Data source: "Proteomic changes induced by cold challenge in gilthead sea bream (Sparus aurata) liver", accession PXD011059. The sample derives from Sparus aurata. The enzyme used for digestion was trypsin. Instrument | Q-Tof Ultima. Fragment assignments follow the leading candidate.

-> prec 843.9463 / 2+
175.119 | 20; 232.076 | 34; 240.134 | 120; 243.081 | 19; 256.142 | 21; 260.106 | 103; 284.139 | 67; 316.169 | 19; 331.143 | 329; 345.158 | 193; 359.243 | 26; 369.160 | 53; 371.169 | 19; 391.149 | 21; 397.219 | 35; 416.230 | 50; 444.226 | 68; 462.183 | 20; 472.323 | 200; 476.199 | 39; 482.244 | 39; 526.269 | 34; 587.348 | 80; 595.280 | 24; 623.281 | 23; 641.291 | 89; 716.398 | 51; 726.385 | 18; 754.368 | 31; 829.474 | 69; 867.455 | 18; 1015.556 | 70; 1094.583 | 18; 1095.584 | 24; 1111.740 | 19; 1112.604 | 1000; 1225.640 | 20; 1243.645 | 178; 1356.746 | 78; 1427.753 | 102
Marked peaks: 175.119 y1; 359.243 y3; 472.323 y4; 587.348 y5; 716.398 y6; 829.474 y7; 1015.556 y8; 1112.604 y9; 1243.645 y10; 1356.746 y11; 1427.753 y12; 260.106 b2; 331.143 b3; 444.226 b4; 1094.583 y9-H2O; 1095.584 y9-NH3; 1225.640 y10-H2O; 416.230 a4; 232.076 int(C(+57.02)A); 256.142 int(PW-CO); 284.139 int(PW); 316.169 int(ALM); 345.158 int(C(+57.02)AL); 476.199 int(C(+57.02)ALM); 641.291 int(PWIED)
Call: VC(+57.02)ALMPWIEDILAR, firm
Formula: C76H123N19O20S2; Calculated mass: 1685.8633 Da; Mass error: +8.7 ppm; Cleavages seen: 11 of 13; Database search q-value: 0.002; From protein: trypsin (LOC115566650, A0A671WIX1); Residues: 232-245; Precursor neutral mass: 1685.878 Da; Stretches of unproven order: V1-C2, L12-A13